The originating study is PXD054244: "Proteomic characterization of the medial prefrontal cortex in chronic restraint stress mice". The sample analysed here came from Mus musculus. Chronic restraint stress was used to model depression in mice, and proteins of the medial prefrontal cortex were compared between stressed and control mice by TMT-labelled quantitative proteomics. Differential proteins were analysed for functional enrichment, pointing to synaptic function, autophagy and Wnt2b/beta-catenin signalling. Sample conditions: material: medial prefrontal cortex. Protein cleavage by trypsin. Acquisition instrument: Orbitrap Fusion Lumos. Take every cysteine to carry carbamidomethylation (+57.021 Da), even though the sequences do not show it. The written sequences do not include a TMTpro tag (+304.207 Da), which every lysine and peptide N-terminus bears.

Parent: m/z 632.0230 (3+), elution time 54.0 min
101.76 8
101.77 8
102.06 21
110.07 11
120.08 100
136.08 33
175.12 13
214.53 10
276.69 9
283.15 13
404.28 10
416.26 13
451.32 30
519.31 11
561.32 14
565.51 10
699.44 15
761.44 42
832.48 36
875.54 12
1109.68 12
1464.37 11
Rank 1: VDLEAFSEFTK (prob. 99%)
Mods: only the fixed ones
Formula: C75[13C]14H138N14[15N]4O26
Error: +4.8 ppm
Intensity explained: 62%
Source protein: Thyroid hormone receptor alpha (Thra, P63058)
Position in protein: 210-220
Protein's organism: Mus musculus
Precursor neutral mass: 1893.047 Da
Order not shown by the fragments: L3-E4, F6-E8
Fragment annotation: 102.06 is immonium E | 120.08 is immonium F | 276.69 is y2^2+ | 404.28 is b1 | 451.32 is y1 | 519.31 is b2 | 699.44 is y3 | 761.44 is b4 | 832.48 is b5